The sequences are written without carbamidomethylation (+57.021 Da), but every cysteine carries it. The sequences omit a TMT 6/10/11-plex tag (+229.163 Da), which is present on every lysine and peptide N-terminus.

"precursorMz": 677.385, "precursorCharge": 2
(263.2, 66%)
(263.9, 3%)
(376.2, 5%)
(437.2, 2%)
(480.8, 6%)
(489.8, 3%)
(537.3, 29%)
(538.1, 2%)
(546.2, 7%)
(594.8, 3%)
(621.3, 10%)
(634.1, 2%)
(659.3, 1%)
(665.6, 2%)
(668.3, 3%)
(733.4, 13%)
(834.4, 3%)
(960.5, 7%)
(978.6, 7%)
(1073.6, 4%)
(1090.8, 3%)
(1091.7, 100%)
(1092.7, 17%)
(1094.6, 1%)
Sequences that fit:
1. SIGFVTGSLPF (high, 99%)
Formula: C62[13C]4H101N12[15N]O17
Calculated monoisotopic mass: 1352.7543 Da
Intensity explained: 79%
Cleavages seen: 4 of 10
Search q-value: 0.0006
From protein: U3 small nucleolar RNA-associated protein 21 (PAPYR_10225, A0ABQ8U6E8)
Protein positions: 621-631
Species: Paratrimastix pyriformis
Measured neutral mass: 1352.755 Da
Residues the ladder does not order: S1-V5, G7-S8, P10-F11
Interpreted peaks: y2 +PF = 263.2, y3 +L = 376.2, y6 +TGS = 621.3, b5 = 733.4, b6 +T = 834.4, b8 +GS = 978.6, b9 +L = 1091.7, b8-H2O = 960.5, b9-H2O = 1073.6, p-H2O++ = 668.3, b9 isotope = 1092.7

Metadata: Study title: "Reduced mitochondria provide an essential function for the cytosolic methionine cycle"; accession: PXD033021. Sample origin: Paratrimastix pyriformis. Conditions of this sample: material: cells; tmt channels: differential centrifugation subcellular fractions (LOPIT). Enzyme: trypsin. Acquisition details: instrument Orbitrap Fusion, fragmentation CID. Fragment masses are of low resolution, good to about 0.5 m/z.